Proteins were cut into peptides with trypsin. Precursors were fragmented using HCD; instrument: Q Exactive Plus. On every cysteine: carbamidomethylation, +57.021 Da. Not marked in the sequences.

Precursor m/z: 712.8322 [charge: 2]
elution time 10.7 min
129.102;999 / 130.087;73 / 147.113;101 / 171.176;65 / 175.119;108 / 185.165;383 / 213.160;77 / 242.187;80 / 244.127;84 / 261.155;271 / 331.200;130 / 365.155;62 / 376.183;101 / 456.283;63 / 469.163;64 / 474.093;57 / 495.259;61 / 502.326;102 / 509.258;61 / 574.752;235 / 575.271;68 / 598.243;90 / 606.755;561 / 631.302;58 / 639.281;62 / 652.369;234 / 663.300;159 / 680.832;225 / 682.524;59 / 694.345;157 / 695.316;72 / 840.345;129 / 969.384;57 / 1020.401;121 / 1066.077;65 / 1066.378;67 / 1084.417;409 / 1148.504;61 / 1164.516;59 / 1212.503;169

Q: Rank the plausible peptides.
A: VLKDETTM(+15.99)DDNK
Conf.: confident

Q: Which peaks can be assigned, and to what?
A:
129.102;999 [y1-H2O] / 130.087;73 [y1-NH3] / 147.113;101 [y1] / 171.176;65 [?] / 175.119;108 [?] / 185.165;383 [a2] / 213.160;77 [b2] / 242.187;80 [int(LK)] / 244.127;84 [y2-NH3] / 261.155;271 [y2] / 331.200;130 [?] / 365.155;62 [?] / 376.183;101 [y3] / 456.283;63 [b4] / 469.163;64 [?] / 474.093;57 [?] / 495.259;61 [?] / 502.326;102 [?] / 509.258;61 [?] / 574.752;235 [?] / 575.271;68 [?] / 598.243;90 [y10-NH3++] / 606.755;561 [y10++] / 631.302;58 [y11-CH4SO++] / 639.281;62 [?] / 652.369;234 [?] / 663.300;159 [y11++] / 680.832;225 [precursor-CH4SO++] / 682.524;59 [?] / 694.345;157 [?] / 695.316;72 [?] / 840.345;129 [y7] / 969.384;57 [y8] / 1020.401;121 [?] / 1066.077;65 [?] / 1066.378;67 [?] / 1084.417;409 [y9] / 1148.504;61 [y10-CH4SO] / 1164.516;59 [b10] / 1212.503;169 [y10]

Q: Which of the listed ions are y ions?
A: y1, y2, y3, y7, y8, y9, y10 and y11.

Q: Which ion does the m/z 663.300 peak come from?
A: The m/z 663.300 peak is y11++, meaning the last 11 residues (LKDETTMDDNK), charge 2+.